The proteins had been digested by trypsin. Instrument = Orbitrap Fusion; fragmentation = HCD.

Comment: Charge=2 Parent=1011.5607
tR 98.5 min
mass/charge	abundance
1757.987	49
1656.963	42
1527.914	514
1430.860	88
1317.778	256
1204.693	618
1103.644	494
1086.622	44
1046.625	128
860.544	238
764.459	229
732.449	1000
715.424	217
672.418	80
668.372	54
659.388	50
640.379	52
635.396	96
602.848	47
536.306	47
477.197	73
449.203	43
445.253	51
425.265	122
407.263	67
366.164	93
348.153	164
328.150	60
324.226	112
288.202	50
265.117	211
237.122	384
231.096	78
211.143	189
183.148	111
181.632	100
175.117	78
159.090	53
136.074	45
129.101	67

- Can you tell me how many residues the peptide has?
  17 amino acid residues.

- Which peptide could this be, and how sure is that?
  - TYTEPLLTGWKPPLHIR	0.99

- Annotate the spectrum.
  175.117: y1 | 288.202: y2 | 425.265: y3 | 635.396: y5 | 732.449: y6 | 860.544: y7 | 1046.625: y8 | 1103.644: y9 | 1204.693: y10 | 602.848: y10++ | 1317.778: y11 | 659.388: y11++ | 1430.860: y12 | 1527.914: y13 | 764.459: y13++ | 1656.963: y14 | 1757.987: y15 | 265.117: b2 | 366.164: b3 | 715.424: y6-NH3 | 1086.622: y9-NH3 | 348.153: b3-H2O | 477.197: b4-H2O | 237.122: a2 | 183.148: PL-CO internal | 211.143: PL internal | 231.096: TE internal | 324.226: PLL internal | 328.150: TEP internal | 445.253: PPLH internal | 668.372: PLLTGW internal | 136.074: imm Y | 159.090: imm W